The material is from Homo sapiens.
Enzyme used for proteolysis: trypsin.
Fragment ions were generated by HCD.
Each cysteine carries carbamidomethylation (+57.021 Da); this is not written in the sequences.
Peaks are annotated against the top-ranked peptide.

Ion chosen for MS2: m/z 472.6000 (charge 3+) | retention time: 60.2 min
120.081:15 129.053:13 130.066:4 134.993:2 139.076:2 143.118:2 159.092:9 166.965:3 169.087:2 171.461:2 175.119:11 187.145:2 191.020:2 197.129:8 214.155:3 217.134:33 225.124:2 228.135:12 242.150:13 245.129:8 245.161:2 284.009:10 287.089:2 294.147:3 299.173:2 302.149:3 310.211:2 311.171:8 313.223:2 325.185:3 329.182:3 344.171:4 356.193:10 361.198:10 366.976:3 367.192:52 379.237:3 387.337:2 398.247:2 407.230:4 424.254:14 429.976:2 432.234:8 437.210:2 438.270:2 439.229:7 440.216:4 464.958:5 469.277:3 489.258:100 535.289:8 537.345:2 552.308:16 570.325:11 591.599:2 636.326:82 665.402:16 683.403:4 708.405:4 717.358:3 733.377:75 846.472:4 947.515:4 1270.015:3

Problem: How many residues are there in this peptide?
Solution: It has 13 residues.

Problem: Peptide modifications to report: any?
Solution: Negative.

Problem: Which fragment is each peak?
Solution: 120.08 = immonium F, 159.09 = immonium W, 175.12 = y1, 214.16 = internal LQ-CO, 228.14 = b3, 242.15 = internal LQ, 245.13 = y4++, 299.17 = internal GLQ, 302.15 = internal PFG, 344.17 = y2-NH3, 356.19 = b4, 361.20 = y2, 367.19 = y6++, 432.23 = y3, 469.28 = b5, 489.26 = y4, 552.31 = b6-H2O, 570.33 = b6, 636.33 = y5, 665.40 = b7-H2O, 683.40 = b7, 733.38 = y6, 846.47 = y7, 947.52 = y8

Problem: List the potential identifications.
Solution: GGLQLTLPFGAWR (confidence 0.99)

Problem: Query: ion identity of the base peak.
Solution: The annotation at m/z 489.258 is y4, which stands for the last 4 residues (GAWR), charge 1+.